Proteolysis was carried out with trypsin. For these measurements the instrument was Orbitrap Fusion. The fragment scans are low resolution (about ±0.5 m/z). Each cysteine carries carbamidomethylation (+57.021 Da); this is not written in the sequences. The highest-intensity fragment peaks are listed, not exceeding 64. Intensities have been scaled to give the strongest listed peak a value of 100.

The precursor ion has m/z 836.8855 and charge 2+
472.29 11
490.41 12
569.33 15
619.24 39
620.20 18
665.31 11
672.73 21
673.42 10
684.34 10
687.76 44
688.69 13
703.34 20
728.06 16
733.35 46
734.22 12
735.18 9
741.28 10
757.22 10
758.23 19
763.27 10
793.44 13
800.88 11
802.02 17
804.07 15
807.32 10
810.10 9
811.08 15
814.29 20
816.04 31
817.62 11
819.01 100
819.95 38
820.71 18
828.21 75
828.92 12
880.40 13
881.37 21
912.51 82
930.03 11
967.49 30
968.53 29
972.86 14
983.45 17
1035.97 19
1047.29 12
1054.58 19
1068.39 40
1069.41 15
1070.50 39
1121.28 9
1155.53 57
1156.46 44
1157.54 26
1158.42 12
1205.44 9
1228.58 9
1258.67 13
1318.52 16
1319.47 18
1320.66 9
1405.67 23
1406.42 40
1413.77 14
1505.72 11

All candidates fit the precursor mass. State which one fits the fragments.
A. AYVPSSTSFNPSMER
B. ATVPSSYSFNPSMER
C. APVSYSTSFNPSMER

APVSYSTSFNPSMER, choice C. The counts of b and y ions that match are 9 for A, 7 for B and 12 for C.

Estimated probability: 99%
Matched peaks:
619.24,y(5)
620.20,y(5) M+1
703.34,y(12) 2+
733.35,y(6)
734.22,y(6) M+1
793.44,b(8)
828.21,prec-H2O 2+
880.40,y(7)
967.49,y(8)
1054.58,b(10)
1068.39,y(9)
1069.41,y(9) M+1
1155.53,y(10)
1156.46,y(10) M+1
1318.52,y(11)
1405.67,y(12)